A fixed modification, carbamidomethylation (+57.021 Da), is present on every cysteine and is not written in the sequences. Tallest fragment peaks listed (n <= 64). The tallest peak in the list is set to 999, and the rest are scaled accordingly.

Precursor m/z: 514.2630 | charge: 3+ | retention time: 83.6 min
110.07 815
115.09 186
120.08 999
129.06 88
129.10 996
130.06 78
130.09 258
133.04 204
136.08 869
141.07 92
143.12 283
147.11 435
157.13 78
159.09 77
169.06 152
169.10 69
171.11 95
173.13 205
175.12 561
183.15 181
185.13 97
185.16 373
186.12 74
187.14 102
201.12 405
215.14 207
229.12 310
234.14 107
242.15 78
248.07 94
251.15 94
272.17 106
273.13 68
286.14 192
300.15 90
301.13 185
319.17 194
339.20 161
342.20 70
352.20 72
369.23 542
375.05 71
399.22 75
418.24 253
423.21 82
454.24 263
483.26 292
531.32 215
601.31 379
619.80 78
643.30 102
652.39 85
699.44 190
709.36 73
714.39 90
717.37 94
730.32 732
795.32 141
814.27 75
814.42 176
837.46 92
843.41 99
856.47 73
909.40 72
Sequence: VEIAVDALSCNPPR - 0.99
Modified residues: only the fixed ones | Molecular formula: C65H109N19O22S | Calculated monoisotopic mass: 1539.7715 Da | Source protein: CTNNA (MEDL_25726, A0A8S3RZT4) | Taxon: Mytilus edulis
What each peak is: 133.04 is imm(C(cam)); 175.12 is y1+; 201.12 is a2+; 229.12 is b2+; 272.17 is y2+; 286.14 is AVD internal; 300.15 is DAL internal; 342.20 is b3+; 352.20 is y3-NH3+; 369.23 is y3+; 399.22 is IAVD internal; 483.26 is y4+; 643.30 is y5+; 730.32 is y6+; 843.41 is y7+
Probably mixed in: AAEEAHADLVIVGSR (3+, m/z 513.27): 319.17 is y3+; 418.24 is y4+; 531.32 is y5+; 795.32 is b8+

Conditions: This sample is of Mytilus edulis origin. Recorded for this sample: material: digestive gland mitochondria; extract: phosphoprotein enrichment; treatment: normoxic control. The digesting enzyme was trypsin. Note that the instrument was Q Exactive.